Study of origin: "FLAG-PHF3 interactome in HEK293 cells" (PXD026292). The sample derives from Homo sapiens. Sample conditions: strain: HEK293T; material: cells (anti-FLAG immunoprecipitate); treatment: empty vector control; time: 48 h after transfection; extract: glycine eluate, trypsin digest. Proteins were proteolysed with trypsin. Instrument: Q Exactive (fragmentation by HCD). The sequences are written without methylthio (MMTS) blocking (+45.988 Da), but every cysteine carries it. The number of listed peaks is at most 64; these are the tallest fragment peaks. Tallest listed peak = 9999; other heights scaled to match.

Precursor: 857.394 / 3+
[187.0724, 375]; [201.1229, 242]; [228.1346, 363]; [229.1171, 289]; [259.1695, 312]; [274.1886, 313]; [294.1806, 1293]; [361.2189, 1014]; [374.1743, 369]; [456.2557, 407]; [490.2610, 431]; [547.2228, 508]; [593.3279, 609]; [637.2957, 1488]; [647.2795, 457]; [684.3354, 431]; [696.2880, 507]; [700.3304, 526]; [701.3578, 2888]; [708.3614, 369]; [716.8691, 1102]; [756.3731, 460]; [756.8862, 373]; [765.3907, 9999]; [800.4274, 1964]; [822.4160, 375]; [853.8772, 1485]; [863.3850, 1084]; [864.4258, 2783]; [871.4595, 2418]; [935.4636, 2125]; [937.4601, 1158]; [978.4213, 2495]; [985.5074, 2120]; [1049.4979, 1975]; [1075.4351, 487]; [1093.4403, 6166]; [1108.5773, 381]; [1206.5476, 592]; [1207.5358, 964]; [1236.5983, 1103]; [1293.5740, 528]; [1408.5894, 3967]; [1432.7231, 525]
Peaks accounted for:
ion	m/z
b2	187.07
internal LS	201.12
internal LN	228.13
internal DL	229.12
y2	274.19
y3	361.22
y6-H2O++	374.17
b4	456.26
y4	490.26
b9++	547.22
y5	637.30
b11++	647.28
b12-NH3++	696.29
b6	700.33
y6-CH4SO	701.36
y7-CH4SO	800.43
b15++	853.88
b7	863.39
y7	864.43
y8-CH4SO	871.46
y8	935.46
b8	978.42
y9-CH4SO	985.51
y9	1049.50
b9-H2O	1075.44
b9	1093.44
b10	1206.55
b11	1293.57
b12	1408.59
Rank 1: DALRDEYDDLSDLNAVQM[+15.9949]ESVR
Probability correct: 99%
Formula: C105H168N30O43S; Theoretical neutral mass: 2569.1602 Da; Cleavages seen: 16 of 21; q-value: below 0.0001; Taxon: Homo sapiens; Neutral mass: 2569.160 Da